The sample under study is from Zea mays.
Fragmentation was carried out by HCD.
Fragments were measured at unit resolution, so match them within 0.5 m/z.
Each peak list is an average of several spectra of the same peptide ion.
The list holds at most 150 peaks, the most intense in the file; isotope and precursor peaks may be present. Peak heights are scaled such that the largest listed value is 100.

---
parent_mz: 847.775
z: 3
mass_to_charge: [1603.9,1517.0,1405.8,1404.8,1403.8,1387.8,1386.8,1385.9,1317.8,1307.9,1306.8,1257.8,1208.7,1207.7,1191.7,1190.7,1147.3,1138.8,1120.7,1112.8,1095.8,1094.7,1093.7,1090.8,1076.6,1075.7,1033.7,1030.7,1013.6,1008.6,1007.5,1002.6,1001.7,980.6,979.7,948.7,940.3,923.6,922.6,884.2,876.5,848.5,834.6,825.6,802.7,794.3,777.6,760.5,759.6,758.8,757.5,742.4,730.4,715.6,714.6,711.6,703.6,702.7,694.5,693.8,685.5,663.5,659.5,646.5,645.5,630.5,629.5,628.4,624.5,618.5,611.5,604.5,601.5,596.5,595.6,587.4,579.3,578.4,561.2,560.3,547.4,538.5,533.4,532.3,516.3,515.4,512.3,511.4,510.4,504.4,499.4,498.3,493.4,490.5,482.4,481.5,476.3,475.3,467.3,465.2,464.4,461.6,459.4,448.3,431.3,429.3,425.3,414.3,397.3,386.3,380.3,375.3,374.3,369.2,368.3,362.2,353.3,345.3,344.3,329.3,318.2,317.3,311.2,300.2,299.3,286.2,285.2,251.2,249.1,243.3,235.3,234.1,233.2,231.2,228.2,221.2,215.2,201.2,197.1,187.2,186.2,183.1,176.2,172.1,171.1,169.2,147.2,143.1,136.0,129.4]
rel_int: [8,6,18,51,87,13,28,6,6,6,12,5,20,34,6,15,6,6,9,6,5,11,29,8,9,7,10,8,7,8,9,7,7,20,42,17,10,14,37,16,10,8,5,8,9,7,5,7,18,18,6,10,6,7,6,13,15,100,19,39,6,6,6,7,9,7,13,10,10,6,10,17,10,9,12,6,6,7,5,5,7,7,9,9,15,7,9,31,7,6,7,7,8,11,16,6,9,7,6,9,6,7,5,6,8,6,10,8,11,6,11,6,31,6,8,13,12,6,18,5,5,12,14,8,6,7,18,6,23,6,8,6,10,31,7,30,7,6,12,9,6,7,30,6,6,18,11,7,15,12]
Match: FTLNGLEYSLPVNNGPNSLHGGLK (0.99)
Modifications: none
Calculated monoisotopic mass: 2540.3023 Da
Intensity explained: 56%
Bonds covered: 21 of 23
Order not fixed by the main ion series: F1-T2, G22-L23
Peak labels: y1 at 147.2 | y3 at 317.3 | y4 at 374.3 | y5 at 511.4 | y6 at 624.5 | y7 at 711.6 | y8 at 825.6 | y9 at 922.6 | y10 at 979.7 | y10^2 at 490.5 | y11 at 1093.7 | y11^2 at 547.4 | y12 at 1207.7 | y12^2 at 604.5 | y13 at 1306.8 | y14 at 1403.8 | y14^2 at 702.7 | y15 at 1517.0 | y16 at 1603.9 | y16^2 at 802.7 | y17^2 at 884.2 | y18^2 at 948.7 | y20^2 at 1033.7 | y21^2 at 1090.8 | y22^2 at 1147.3 | b2 at 249.1 | b3 at 362.2 | b4 at 476.3 | b5 at 533.4 | y2-17 at 243.3 | y3-18 at 299.3 | y5-18 at 493.4 | y7-17 at 694.5 | y11-17 at 1076.6 | y12-17 at 1190.7 | y14-17 at 1386.8 | b2-18 at 231.2 | b3-18 at 344.3 | b4-17 at 459.4 | b5-18 at 515.4 | b5-17 at 516.3 | b6-18 at 628.4 | b7-18 at 757.5 | b10-18 at 1120.7 | b12-17 at 1317.8 | a2 at 221.2 | Y immonium at 136.0 | y4 M+1 at 375.3 | y5 M+1 at 512.3 | y9 M+1 at 923.6 | y10 M+1 at 980.6 | y11 M+1 at 1094.7 | y12-17 M+1 at 1191.7 | y12 M+1 at 1208.7 | y13 M+1 at 1307.9 | y14-17 M+1 at 1387.8 | y14 M+1 at 1404.8